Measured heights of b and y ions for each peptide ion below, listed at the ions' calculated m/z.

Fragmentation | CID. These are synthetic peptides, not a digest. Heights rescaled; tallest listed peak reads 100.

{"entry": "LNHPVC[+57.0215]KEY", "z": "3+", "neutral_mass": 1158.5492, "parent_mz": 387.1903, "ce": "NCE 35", "ms2": [[523.740, 100, "y(8)++"], [398.189, 26, "y(6)++"], [599.249, 14, "y(4)"], [466.718, 13, "y(7)++"], [489.745, 12, "b(8)++"], [365.193, 11, "b(3)"], [795.371, 10, "y(6)"], [182.081, 6, "y(1)"], [439.219, 3, "y(3)"], [281.161, 2, "b(5)++"], [183.100, 1, "b(3)++"], [300.128, 1, "y(4)++"], [228.134, 1, "b(2)"], [698.318, 1, "y(5)"], [561.314, 1, "b(5)"], [311.124, 1, "y(2)"], [721.345, 1, "b(6)"], [361.176, 1, "b(6)++"], [462.246, 1, "b(4)"], [849.440, 1, "b(7)"], [349.663, 1, "y(5)++"]]}

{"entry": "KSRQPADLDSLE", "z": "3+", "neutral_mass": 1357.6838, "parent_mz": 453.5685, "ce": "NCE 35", "ms2": [[606.323, 100, "b(11)++"], [148.060, 7, "y(1)"], [549.781, 6, "b(10)++"], [597.347, 5, "b(5)"], [506.265, 1, "b(9)++"], [261.145, 1, "y(2)"], [392.209, 1, "b(7)++"], [348.177, 1, "y(3)"], [572.286, 1, "y(10)++"], [372.235, 1, "b(3)"], [783.411, 1, "b(7)"], [448.751, 1, "b(8)++"], [334.696, 1, "b(6)++"], [463.203, 1, "y(4)"], [691.314, 1, "y(6)"], [500.294, 1, "b(4)"], [576.288, 1, "y(5)"], [987.463, 1, "y(9)"], [896.495, 1, "b(8)"], [1098.554, 1, "b(10)"], [216.134, 1, "b(2)"], [299.177, 1, "b(5)++"], [668.384, 1, "b(6)"]]}

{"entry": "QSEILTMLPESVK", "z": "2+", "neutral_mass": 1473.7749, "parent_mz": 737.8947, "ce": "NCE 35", "ms2": [[559.309, 100, "y(5)"], [672.356, 75, "b(6)"], [672.393, 75, "y(6)"], [673.865, 34, "y(12)++"], [1017.565, 27, "y(9)"], [904.481, 22, "y(8)"], [916.481, 20, "b(8)"], [803.397, 17, "b(7)"], [803.433, 17, "y(7)"], [630.349, 10, "y(11)++"], [565.828, 8, "y(10)++"], [462.256, 7, "y(4)"], [458.225, 6, "b(4)"], [1013.534, 6, "b(9)"], [571.309, 6, "b(5)"], [333.213, 5, "y(3)"], [1328.677, 4, "b(12)"], [1130.649, 4, "y(10)"], [509.286, 3, "y(9)++"], [1229.608, 3, "b(11)"], [1142.576, 2, "b(10)"], [402.220, 2, "y(7)++"], [345.140, 2, "b(3)"], [246.181, 1, "y(2)"], [1346.724, 1, "y(12)"], [216.098, 1, "b(2)"], [1259.692, 1, "y(11)"]]}

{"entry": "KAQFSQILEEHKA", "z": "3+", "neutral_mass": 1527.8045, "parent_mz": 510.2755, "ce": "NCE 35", "ms2": [[700.862, 100, "y(12)++"], [726.378, 87, "y(6)"], [613.294, 82, "y(5)"], [690.357, 80, "b(6)"], [803.441, 62, "b(7)"], [656.338, 44, "b(11)++"], [363.693, 36, "y(6)++"], [720.386, 28, "b(12)++"], [484.251, 23, "y(4)"], [484.264, 23, "y(8)++"], [475.266, 22, "b(4)"], [665.344, 20, "y(11)++"], [355.209, 18, "y(3)"], [839.462, 17, "y(7)"], [420.235, 14, "y(7)++"], [562.298, 10, "b(5)"], [328.198, 10, "b(3)"], [402.224, 10, "b(7)++"], [218.150, 9, "y(2)"], [601.314, 8, "y(10)++"], [345.682, 8, "b(6)++"], [458.766, 7, "b(8)++"], [916.525, 6, "b(8)"], [527.780, 6, "y(9)++"], [200.139, 4, "b(2)"], [307.151, 3, "y(5)++"], [242.629, 3, "y(4)++"], [1174.610, 3, "b(10)"], [1045.568, 2, "b(9)"], [178.108, 2, "y(3)++"], [281.653, 2, "b(5)++"], [1201.621, 2, "y(10)"], [587.809, 1, "b(10)++"], [1054.553, 1, "y(9)"], [967.521, 1, "y(8)"], [523.287, 1, "b(9)++"], [238.137, 1, "b(4)++"], [1311.669, 1, "b(11)"]]}

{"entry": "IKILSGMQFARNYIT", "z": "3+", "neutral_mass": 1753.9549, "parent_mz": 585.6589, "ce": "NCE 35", "ms2": [[818.456, 100, "b(14)++"], [761.914, 54, "b(13)++"], [680.382, 4, "b(12)++"], [555.386, 3, "b(5)"], [510.256, 1, "y(4)"], [623.360, 1, "b(11)++"], [757.395, 1, "y(13)++"], [644.311, 1, "y(11)++"], [468.354, 1, "b(4)"], [242.186, 1, "b(2)"], [737.394, 1, "y(6)"], [233.150, 1, "y(2)"], [884.462, 1, "y(7)"], [572.284, 1, "y(9)++"], [666.357, 1, "y(5)"], [436.257, 1, "b(8)++"], [743.448, 1, "b(7)"], [355.270, 1, "b(3)"], [871.507, 1, "b(8)"], [545.310, 1, "b(10)++"], [506.764, 1, "y(8)++"], [442.735, 1, "y(7)++"], [700.853, 1, "y(12)++"], [369.201, 1, "y(6)++"], [396.213, 1, "y(3)"], [600.795, 1, "y(10)++"], [372.228, 1, "b(7)++"], [612.408, 1, "b(6)"], [1018.575, 1, "b(9)"], [278.197, 1, "b(5)++"], [1012.521, 1, "y(8)"], [306.708, 1, "b(6)++"], [1089.613, 1, "b(10)"], [1245.714, 1, "b(11)"]]}

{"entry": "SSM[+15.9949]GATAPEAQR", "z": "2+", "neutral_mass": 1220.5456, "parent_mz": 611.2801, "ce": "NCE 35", "ms2": [[600.310, 100, "y(5)"], [772.395, 66, "y(7)"], [671.347, 47, "y(6)"], [524.248, 31, "y(10)++"], [900.453, 25, "y(9)"], [450.165, 19, "b(5)"], [551.213, 17, "b(6)"], [622.250, 12, "b(7)"], [843.432, 7, "y(8)"], [374.215, 5, "y(3)"], [1047.441, 4, "b(11)"], [1047.489, 4, "y(10)"], [303.178, 3, "y(2)"], [919.383, 3, "b(10)"], [422.220, 3, "y(8)++"], [848.345, 2, "b(9)"], [322.107, 2, "b(3)"], [379.128, 2, "b(4)"], [503.257, 2, "y(4)"], [175.071, 1, "b(2)"], [175.119, 1, "y(1)"], [719.303, 1, "b(8)"], [336.177, 1, "y(6)++"]]}

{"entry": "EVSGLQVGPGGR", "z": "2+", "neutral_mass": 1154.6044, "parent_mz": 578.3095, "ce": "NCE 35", "ms2": [[443.236, 100, "y(5)"], [542.305, 44, "y(6)"], [670.363, 37, "y(7)"], [386.215, 28, "y(4)"], [713.383, 28, "b(7)"], [464.254, 27, "y(10)++"], [927.501, 19, "y(10)"], [486.256, 11, "b(5)"], [770.404, 10, "b(8)"], [614.314, 9, "b(6)"], [840.469, 7, "y(9)"], [783.447, 4, "y(8)"], [229.118, 3, "b(2)"], [924.479, 2, "b(10)"], [232.140, 2, "y(2)"], [513.788, 2, "y(11)++"], [335.685, 1, "y(7)++"], [420.738, 1, "y(9)++"], [316.150, 1, "b(3)"], [981.500, 1, "b(11)"], [392.227, 1, "y(8)++"], [373.172, 1, "b(4)"], [289.162, 1, "y(3)"], [175.119, 1, "y(1)"], [867.457, 1, "b(9)"], [1026.569, 1, "y(11)"]]}

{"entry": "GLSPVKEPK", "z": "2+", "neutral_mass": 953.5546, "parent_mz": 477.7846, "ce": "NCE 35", "ms2": [[392.732, 100, "y(7)++"], [711.404, 86, "b(7)"], [244.166, 67, "y(2)"], [697.424, 63, "y(6)"], [349.216, 44, "y(6)++"], [784.456, 25, "y(7)"], [258.145, 13, "b(3)"], [454.266, 9, "b(5)"], [171.113, 9, "b(2)"], [355.198, 6, "b(4)"], [501.303, 6, "y(4)"], [600.372, 6, "y(5)"], [582.361, 6, "b(6)"], [449.274, 3, "y(8)++"], [373.208, 3, "y(3)"], [147.113, 2, "y(1)"], [808.456, 2, "b(8)"], [300.689, 1, "y(5)++"], [356.205, 1, "b(7)++"], [404.732, 1, "b(8)++"], [251.155, 1, "y(4)++"], [897.540, 1, "y(8)"]]}

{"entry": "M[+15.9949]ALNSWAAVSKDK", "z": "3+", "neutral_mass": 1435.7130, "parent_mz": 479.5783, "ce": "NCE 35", "ms2": [[609.828, 100, "y(11)++"], [553.285, 89, "y(10)++"], [645.346, 77, "y(12)++"], [645.811, 77, "b(12)++"], [647.372, 40, "y(6)"], [452.748, 36, "y(8)++"], [576.335, 29, "y(5)"], [446.207, 27, "b(4)"], [718.409, 22, "y(7)"], [359.708, 20, "y(7)++"], [219.080, 18, "b(2)"], [324.190, 18, "y(6)++"], [332.164, 14, "b(3)"], [496.264, 14, "y(9)++"], [719.318, 12, "b(6)"], [288.671, 12, "y(5)++"], [262.140, 8, "y(2)"], [390.235, 8, "y(3)"], [533.239, 7, "b(5)"], [790.355, 6, "b(7)"], [147.113, 6, "y(1)"], [861.392, 4, "b(8)"], [588.298, 3, "b(11)++"], [239.137, 2, "y(4)++"], [960.461, 2, "b(9)"], [904.489, 1, "y(8)"], [991.521, 1, "y(9)"], [1047.493, 1, "b(10)"], [477.267, 1, "y(4)"], [1105.564, 1, "y(10)"]]}